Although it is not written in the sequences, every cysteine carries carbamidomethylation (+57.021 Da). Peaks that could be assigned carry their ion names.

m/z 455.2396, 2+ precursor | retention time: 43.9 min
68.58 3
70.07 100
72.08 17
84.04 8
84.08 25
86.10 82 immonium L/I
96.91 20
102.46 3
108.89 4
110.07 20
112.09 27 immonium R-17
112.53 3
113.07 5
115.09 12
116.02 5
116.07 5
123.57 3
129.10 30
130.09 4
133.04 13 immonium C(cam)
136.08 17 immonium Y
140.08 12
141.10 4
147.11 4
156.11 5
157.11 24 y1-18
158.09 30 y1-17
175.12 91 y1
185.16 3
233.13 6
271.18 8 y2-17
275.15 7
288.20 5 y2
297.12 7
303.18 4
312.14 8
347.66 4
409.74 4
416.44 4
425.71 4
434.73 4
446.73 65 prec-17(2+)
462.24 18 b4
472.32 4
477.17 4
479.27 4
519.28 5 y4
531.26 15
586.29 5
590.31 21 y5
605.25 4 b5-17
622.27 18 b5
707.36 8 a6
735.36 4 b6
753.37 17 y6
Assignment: RYAACIR [0.75]; RYAACLR [0.25]
Observed mass: 908.465 Da

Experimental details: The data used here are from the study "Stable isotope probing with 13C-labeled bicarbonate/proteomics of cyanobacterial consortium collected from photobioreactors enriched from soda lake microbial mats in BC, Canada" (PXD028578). The sample material stems from Phormidium sp. OSCR. Conditions of this sample: material: cell pellet; treatment: 13C-bicarbonate (2% 13C); setting: stirred photobioreactor, 16:8 h light:dark. Digestion protease: trypsin. These are HCD spectra acquired on Q Exactive.